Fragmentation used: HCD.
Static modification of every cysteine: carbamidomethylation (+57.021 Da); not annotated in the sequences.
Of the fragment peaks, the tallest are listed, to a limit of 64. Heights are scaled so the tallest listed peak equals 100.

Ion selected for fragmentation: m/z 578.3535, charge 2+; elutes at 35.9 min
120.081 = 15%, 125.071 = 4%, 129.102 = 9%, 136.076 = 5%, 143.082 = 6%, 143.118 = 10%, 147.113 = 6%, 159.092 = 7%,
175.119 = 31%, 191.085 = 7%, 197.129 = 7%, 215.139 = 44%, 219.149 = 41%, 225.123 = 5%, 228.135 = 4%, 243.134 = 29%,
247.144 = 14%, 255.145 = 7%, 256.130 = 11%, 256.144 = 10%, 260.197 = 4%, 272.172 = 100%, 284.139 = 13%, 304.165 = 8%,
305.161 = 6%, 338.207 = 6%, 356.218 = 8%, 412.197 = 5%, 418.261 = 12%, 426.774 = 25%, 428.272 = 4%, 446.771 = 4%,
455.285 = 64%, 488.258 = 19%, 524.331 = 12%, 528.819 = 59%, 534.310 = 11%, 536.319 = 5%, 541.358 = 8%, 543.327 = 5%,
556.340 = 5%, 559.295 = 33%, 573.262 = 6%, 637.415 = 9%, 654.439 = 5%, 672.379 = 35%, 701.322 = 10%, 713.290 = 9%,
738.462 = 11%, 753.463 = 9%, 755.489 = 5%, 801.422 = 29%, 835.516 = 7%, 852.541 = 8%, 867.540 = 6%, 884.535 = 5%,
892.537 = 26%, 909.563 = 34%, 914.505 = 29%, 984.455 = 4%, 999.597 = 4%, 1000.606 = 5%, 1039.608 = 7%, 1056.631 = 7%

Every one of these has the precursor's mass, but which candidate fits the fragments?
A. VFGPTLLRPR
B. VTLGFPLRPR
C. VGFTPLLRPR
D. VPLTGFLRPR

VFGPTLLRPR, option A. Matched b and y ions: 15 for A, 7 for B, 12 for C and 8 for D.

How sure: 0.99
Peak identities:
120.08,imm(F)
175.12,y1
197.13,TL-H2O internal
215.14,TL internal
219.15,a2
247.14,b2
255.15,y2-NH3
256.13,GPT internal
272.17,y2
304.17,b3
418.26,y7-NH3^2
426.77,y7^2
428.27,y3
446.77,y8-NH3^2
455.29,y8^2
524.33,y4-NH3
528.82,y9^2
541.36,y4
637.42,y5-NH3
654.44,y5
738.46,y6-NH3
755.49,y6
835.52,y7-NH3
852.54,y7
884.54,b8
892.54,y8-NH3
909.56,y8
1039.61,y9-NH3
1056.63,y9